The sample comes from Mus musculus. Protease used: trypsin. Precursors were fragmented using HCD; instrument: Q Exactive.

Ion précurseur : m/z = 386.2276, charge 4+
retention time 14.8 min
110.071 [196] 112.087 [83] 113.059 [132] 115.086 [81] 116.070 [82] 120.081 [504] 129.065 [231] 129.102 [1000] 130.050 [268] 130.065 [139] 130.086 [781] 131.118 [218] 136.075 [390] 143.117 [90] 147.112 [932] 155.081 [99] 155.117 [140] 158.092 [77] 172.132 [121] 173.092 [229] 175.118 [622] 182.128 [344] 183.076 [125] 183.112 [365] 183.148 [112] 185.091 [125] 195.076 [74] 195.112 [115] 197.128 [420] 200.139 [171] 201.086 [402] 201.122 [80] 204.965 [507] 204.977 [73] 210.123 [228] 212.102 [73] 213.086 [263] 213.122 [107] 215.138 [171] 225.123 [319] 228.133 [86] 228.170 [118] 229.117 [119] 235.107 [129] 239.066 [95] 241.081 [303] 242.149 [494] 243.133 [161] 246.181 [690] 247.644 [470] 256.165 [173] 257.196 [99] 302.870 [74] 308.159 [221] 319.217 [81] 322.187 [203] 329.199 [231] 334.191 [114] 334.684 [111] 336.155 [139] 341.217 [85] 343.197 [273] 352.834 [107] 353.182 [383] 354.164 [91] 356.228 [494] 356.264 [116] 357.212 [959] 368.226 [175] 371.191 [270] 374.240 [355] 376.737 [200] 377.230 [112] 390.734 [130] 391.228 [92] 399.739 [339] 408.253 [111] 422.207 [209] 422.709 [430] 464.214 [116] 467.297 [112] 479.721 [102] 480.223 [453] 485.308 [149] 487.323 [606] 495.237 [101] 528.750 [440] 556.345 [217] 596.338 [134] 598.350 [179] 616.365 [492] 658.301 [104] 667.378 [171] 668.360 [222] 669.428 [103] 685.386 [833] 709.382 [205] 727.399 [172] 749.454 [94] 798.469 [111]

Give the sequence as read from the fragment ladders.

From precursor m/z 386.2276 and charge 4+, the neutral mass comes to 1540.881 Da.

Here is the y series, read from the C-terminus and starting from water plus a proton (19.018):
y1 147.112: +128.094 = K
y2 246.181: +99.069 = V
y3 374.240: +128.059 = Q
y4 487.323: +113.083 = L/I
y5 616.365: +129.042 = E
From the end of the y ladder to the whole peptide (MH+): 925.52 = a stretch that the mass alone does not identify

The b ladder begins at 1.007 (a proton) and is read from the N-terminus:
b2 257.196: +256.189 = a mass that would fit K + K
b3 356.264: +99.068 = V
b4 485.308: +129.044 = E
b5 556.345: +71.037 = A
b6 685.386: +129.041 = a mass that would fit E
b7 798.469: +113.083 = L/I

b 798.469 plus y 616.365 differs from the neutral mass plus two protons by 128.06 = Q

Reading, N- to C-terminus: <256.189>VEA<129.041>LQELQVK (unresolved stretches are given as masses). Mass does not tell L from I, so L stands for either.

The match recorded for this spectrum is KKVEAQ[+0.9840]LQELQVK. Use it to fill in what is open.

Gap 256.189 -> KK (256.190)
Gap 129.041 -> Q[+0.9840] (129.043)
Total: 1540.882 Da calculated, 1540.881 Da from the precursor.

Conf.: near certain
Peak assignments: b2++ (129.102) | y3-NH3 (357.212) | y1 (147.112) | b6 (685.386) | y1-NH3 (130.086) | y2 (246.181) | y4 (487.323) | y3-H2O (356.228) | y5 (616.365) | y3 (374.240) | b7++ (399.739) | b6++ (343.197) | int Q[+0.9840]LQ (371.191) | b6-NH3 (668.360) | b5 (556.345) | y5-H2O (598.350) | y6-NH3 (727.399) | b6-H2O (667.378) | b4 (485.308) | b7-H2O++ (390.734) | y2-H2O (228.170) | b3 (356.264) | b6-H2O++ (334.191) | b4-H2O (467.297) | b6-NH3++ (334.684) | b7 (798.469) | b2 (257.196) | b7-NH3++ (391.228) | int LQV (341.217)